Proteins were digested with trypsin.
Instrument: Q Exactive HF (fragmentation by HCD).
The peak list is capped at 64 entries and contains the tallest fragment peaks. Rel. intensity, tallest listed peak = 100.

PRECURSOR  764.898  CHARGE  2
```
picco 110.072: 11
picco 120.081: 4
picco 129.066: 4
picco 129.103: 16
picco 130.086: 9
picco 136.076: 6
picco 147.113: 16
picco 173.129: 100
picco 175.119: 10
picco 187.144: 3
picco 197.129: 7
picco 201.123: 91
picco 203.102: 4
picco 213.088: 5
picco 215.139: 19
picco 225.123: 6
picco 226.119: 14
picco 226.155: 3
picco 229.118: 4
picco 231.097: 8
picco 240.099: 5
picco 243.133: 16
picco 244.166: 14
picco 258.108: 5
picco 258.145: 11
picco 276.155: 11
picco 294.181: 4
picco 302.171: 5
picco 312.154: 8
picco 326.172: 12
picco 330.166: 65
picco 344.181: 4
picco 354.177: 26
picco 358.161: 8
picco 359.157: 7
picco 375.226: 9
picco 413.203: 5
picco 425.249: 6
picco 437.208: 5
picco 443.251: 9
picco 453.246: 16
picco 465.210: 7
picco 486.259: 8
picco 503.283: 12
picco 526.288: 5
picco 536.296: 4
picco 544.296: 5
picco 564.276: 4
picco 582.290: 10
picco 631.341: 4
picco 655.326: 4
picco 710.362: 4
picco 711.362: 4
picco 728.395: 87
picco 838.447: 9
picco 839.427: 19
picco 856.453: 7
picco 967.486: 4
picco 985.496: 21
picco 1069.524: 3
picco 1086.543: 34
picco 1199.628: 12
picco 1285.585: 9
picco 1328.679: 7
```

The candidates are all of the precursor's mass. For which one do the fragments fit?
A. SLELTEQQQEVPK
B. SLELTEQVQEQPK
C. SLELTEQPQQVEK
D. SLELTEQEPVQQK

Answer: C
Totals of matched b and y ions: 12 for A, 12 for B, 15 for C and 11 for D.

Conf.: firm, 99%
Fragment matches:
173.13 a2
201.12 b2
728.40 y6
330.17 b3
1086.54 y9
354.18 int. QPQ
985.50 y8
215.14 int. LT
839.43 y7-NH3
453.25 int. PQQV
129.10 y1-H2O
147.11 y1
243.13 int. LE
226.12 int. QP
1199.63 y10
326.17 int. ELT-H2O
503.28 y4
276.16 y2
258.15 y2-H2O
582.29 int. PQQVE
375.23 y3
130.09 y1-NH3
838.45 y7-H2O
443.25 b4
231.10 int. TE
312.15 b3-H2O
486.26 y4-NH3
197.13 int. LT-H2O
1328.68 y11
856.45 y7
359.16 int. TEQ
225.12 int. LE-H2O
526.29 b5-H2O
258.11 int. EQ
240.10 int. EQ-H2O
213.09 int. TE-H2O
302.17 a3
544.30 b5
229.12 int. VE
344.18 int. ELT
711.36 y6-NH3
203.10 int. TE-CO
967.49 y8-H2O
655.33 b6-H2O
631.34 y5
1069.52 y9-NH3
187.14 int. LT-CO